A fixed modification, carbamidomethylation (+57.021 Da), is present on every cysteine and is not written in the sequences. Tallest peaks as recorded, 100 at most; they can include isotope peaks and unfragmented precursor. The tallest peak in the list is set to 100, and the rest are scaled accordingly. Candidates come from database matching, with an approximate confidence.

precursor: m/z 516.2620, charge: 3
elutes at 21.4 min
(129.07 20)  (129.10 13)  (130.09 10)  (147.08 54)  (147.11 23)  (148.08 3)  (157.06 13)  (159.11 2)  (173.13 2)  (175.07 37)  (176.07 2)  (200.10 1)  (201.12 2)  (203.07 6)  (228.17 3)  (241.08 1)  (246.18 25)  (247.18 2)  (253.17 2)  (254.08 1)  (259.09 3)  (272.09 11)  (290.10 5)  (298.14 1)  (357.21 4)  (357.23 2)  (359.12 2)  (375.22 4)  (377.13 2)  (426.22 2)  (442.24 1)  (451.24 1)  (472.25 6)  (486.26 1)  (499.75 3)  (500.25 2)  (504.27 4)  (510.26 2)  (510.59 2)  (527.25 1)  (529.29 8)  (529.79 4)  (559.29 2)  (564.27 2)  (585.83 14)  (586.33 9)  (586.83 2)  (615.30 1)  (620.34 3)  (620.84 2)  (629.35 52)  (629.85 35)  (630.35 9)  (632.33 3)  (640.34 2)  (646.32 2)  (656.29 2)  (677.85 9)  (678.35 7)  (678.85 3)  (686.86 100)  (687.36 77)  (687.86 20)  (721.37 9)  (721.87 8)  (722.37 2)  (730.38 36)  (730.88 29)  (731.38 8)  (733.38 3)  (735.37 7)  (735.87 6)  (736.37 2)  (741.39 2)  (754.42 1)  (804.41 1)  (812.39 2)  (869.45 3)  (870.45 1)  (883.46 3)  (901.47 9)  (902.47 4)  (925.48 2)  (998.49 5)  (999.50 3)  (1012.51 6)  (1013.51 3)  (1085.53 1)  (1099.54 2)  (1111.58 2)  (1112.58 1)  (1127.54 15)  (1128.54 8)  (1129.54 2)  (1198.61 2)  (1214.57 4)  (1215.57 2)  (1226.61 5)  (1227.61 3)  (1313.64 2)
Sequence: SSDSIRPATQEEVK, confident
Modifications: none; Chemical formula: C63H107N19O26; Theoretical neutral mass: 1545.7635 Da; Observed mass: 1545.764 Da
Peak identities:
m/z 129.10: y1-H2O+
m/z 130.09: y1-NH3+
m/z 147.08: a2+
m/z 147.11: y1+
m/z 148.08: a2+ isotope
m/z 157.06: b2-H2O+
m/z 173.13: int. SI-CO
m/z 175.07: b2+
m/z 176.07: b2+ isotope
m/z 201.12: int. SI
m/z 203.07: int. SD
m/z 228.17: y2-H2O+
m/z 241.08: int. EE-H2O
m/z 246.18: y2+
m/z 247.18: y2+ isotope
m/z 259.09: int. EE
m/z 272.09: b3-H2O+
m/z 290.10: b3+
m/z 357.21: y3-H2O+
m/z 357.23: int. SIR
m/z 359.12: b4-H2O+
m/z 375.22: y3+
m/z 377.13: b4+
m/z 442.24: y8-H2O++
m/z 451.24: y8++
m/z 472.25: int. DSIR
m/z 486.26: y4-H2O+
m/z 504.27: y4+
m/z 510.26: parent-H2O+++
m/z 510.59: parent-H2O+++ isotope
m/z 527.25: int. PATQE
m/z 529.29: y9++
m/z 529.79: y9++ isotope
m/z 585.83: y10++
m/z 586.33: y10++ isotope
m/z 586.83: y10++ 2nd isotope
m/z 615.30: y5-NH3+
m/z 620.34: y11-H2O++
m/z 620.84: y11-H2O++ isotope
m/z 629.35: y11++
m/z 629.85: y11++ isotope
m/z 630.35: y11++ 2nd isotope
m/z 632.33: y5+
m/z 646.32: b6+
m/z 656.29: int. PATQEE
m/z 677.85: y12-H2O++
m/z 678.35: y12-H2O++ isotope
m/z 678.85: y12-H2O++ 2nd isotope
m/z 686.86: y12++
m/z 687.36: y12++ isotope
m/z 687.86: y12++ 2nd isotope
m/z 721.37: y13-H2O++
m/z 721.87: y13-H2O++ isotope
m/z 722.37: y13-H2O++ 2nd isotope
m/z 730.38: y13++
m/z 730.88: y13++ isotope
m/z 731.38: y13++ 2nd isotope
m/z 733.38: y6+
m/z 804.41: y7+
m/z 901.47: y8+
m/z 902.47: y8+ isotope

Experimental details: Species in the dataset: Sulfurospirillum multivorans and Sulfurospirillum cavolei NBRC 109482. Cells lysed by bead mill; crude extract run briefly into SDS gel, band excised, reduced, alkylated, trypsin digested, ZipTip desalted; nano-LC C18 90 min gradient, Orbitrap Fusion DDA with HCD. Sample conditions: material: cells; extract: crude extract, short SDS gel cleanup. Protein digestion was performed with trypsin. Instrument: Orbitrap Fusion, HCD.